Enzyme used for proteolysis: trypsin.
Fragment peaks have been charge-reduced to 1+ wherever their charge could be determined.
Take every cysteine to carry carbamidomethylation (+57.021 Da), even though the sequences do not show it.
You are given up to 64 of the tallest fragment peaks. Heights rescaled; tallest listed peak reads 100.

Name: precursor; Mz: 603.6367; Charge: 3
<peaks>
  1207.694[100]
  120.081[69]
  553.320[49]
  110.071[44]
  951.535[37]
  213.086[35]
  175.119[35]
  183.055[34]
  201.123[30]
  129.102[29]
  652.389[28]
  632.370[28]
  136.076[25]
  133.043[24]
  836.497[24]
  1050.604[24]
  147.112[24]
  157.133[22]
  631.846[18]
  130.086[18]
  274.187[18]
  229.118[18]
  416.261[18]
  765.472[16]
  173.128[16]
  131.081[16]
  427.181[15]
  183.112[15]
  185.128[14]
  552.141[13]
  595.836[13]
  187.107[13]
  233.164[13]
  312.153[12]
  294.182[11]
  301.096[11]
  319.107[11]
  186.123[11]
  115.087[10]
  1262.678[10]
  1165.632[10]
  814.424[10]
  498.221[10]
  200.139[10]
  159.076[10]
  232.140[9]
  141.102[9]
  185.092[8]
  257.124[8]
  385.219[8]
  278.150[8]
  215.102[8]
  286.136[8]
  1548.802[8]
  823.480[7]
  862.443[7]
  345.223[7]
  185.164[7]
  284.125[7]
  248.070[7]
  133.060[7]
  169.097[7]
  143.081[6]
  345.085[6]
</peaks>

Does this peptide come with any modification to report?
No, none to report.

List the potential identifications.
LDCSAPDVDALVHALGR
Confidence in the match: confident

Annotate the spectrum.
175.119 → y1
232.140 → y2
345.223 → y3
416.261 → y4
553.320 → y5
652.389 → y6
765.472 → y7
951.535 → y9
1050.604 → y10
1165.632 → y11
1262.678 → y12
631.846 → y12++
229.118 → b2
201.123 → a2
284.125 → internal-APD
301.096 → internal-CSA-H2O
312.153 → internal-PDV
319.107 → internal-CSA
427.181 → internal-PDVD
498.221 → internal-PDVDA
110.071 → immonium H
133.043 → immonium C(cam)

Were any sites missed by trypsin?
No missed sites.

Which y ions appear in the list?
y1, y2, y3, y4, y5, y6, y7, y9, y10, y11 and y12.